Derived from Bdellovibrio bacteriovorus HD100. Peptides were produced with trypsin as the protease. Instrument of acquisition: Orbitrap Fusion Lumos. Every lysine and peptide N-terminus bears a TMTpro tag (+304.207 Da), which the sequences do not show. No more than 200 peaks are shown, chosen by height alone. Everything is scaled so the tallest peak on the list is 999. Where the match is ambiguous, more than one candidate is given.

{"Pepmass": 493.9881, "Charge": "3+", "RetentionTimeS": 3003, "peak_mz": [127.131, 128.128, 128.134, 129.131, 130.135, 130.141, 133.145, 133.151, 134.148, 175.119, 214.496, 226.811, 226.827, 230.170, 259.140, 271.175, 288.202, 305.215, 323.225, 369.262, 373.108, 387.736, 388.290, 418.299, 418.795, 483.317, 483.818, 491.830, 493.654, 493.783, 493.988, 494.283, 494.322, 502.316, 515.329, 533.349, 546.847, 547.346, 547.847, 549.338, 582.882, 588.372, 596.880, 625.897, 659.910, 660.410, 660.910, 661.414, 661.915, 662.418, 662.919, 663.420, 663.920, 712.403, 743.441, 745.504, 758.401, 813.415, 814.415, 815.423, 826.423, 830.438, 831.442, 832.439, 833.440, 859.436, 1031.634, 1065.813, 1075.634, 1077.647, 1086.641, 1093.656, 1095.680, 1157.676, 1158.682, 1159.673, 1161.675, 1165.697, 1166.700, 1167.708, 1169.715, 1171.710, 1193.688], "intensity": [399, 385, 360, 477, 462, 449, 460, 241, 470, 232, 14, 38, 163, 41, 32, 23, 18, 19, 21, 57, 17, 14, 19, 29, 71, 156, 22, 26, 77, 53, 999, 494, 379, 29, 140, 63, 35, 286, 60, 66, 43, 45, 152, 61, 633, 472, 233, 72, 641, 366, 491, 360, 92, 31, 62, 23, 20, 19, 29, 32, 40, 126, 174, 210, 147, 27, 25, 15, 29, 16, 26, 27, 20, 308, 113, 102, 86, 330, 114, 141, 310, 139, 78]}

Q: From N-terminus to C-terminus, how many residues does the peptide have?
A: 7 residues in total.

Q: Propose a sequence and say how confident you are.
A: KVEQVLR
Assignment confidence: 99%
Other possibilities: none in contention

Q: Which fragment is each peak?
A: 127.13 = tag reporter | 128.13 = tag reporter | 128.13 = tag reporter | 129.13 = tag reporter | 130.14 = tag reporter | 130.14 = tag reporter | 133.15 = tag reporter | 133.15 = tag reporter | 134.15 = tag reporter | 175.12 = y1 | 271.18 = y2-NH3 | 288.20 = y2 | 305.22 = tag ion | 369.26 = b1^2 | 418.80 = b2^2 | 483.32 = b3^2 | 483.82 = b3^2 13C | 493.99 = parent^3 | 494.32 = parent^3 13C | 515.33 = y4 | 547.35 = b4^2 | 547.85 = b4^2 13C | 588.37 = b5-NH3^2 | 596.88 = b5^2 | 743.44 = y6

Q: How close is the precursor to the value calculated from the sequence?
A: The expected m/z is 493.9883, making the error -0.4 ppm.

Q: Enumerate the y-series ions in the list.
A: y1, y2, y4 and y6.

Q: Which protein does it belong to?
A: histidine kinase (phoR, Q6MP47), residues 368 to 374.